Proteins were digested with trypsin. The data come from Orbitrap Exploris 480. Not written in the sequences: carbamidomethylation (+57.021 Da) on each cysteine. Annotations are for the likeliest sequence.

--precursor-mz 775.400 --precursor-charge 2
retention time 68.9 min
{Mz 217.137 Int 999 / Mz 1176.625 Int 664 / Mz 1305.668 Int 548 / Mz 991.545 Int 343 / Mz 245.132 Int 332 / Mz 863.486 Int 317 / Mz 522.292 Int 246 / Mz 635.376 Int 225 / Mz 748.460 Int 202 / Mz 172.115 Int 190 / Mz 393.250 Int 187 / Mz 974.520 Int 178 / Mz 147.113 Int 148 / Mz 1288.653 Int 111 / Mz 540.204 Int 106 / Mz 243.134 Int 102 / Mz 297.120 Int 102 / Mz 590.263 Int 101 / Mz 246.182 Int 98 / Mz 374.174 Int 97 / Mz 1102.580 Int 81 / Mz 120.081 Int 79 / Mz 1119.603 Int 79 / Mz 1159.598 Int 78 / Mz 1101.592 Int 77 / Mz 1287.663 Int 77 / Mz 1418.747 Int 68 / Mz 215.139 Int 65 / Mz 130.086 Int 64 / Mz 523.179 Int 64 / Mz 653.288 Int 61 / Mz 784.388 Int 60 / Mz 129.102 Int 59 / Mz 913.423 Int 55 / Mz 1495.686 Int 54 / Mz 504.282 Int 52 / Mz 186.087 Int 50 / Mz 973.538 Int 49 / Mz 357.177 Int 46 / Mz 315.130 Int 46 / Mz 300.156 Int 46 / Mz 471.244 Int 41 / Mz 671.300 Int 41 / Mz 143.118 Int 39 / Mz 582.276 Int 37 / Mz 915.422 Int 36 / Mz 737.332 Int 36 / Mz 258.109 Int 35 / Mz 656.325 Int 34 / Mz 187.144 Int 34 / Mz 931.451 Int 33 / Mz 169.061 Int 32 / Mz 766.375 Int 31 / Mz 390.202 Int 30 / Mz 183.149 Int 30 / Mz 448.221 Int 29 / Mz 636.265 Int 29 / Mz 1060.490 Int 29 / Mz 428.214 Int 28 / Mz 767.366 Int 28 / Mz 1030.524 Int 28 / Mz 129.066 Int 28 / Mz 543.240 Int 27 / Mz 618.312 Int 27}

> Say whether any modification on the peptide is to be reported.
Modifications to report: none.

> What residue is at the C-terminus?
Lysine, i.e. K.

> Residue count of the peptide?
It has 13 residues.

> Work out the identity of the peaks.
| m/z | ion |
|---|---|
| 147.113 | y1 |
| 246.182 | y2 |
| 393.250 | y3 |
| 522.292 | y4 |
| 635.376 | y5 |
| 748.460 | y6 |
| 863.486 | y7 |
| 991.545 | y8 |
| 1119.603 | y9 |
| 1176.625 | y10 |
| 1305.668 | y11 |
| 1418.747 | y12 |
| 245.132 | b2 |
| 374.174 | b3 |
| 915.422 | b8 |
| 129.102 | y1-H2O |
| 130.086 | y1-NH3 |
| 504.282 | y4-H2O |
| 973.538 | y8-H2O |
| 974.520 | y8-NH3 |
| 1101.592 | y9-H2O |
| 1102.580 | y9-NH3 |
| 1159.598 | y10-NH3 |
| 1287.663 | y11-H2O |
| 217.137 | a2 |
| 186.087 | internal GQ |
| 215.139 | internal LE-CO |
| 243.134 | internal LE |
| 297.120 | internal EGQ-H2O |
| 300.156 | internal LEG |
| 315.130 | internal EGQ |
| 357.177 | internal QDL |
| 390.202 | internal LEF |
| 428.214 | internal LEGQ |
| 471.244 | internal DLLE |
| 120.081 | imm. F |

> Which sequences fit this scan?
MLEGQQDLLEFVK
ID confidence: 99%

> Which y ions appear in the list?
y1, y2, y3, y4, y5, y6, y7, y8, y9, y10, y11 and y12.

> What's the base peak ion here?
The m/z 217.137 peak is a2, meaning the first 2 residues (ML), charge 1+, minus CO.

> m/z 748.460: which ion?
The peak at m/z 748.460 is y6: the last 6 residues (LLEFVK), charge 1+.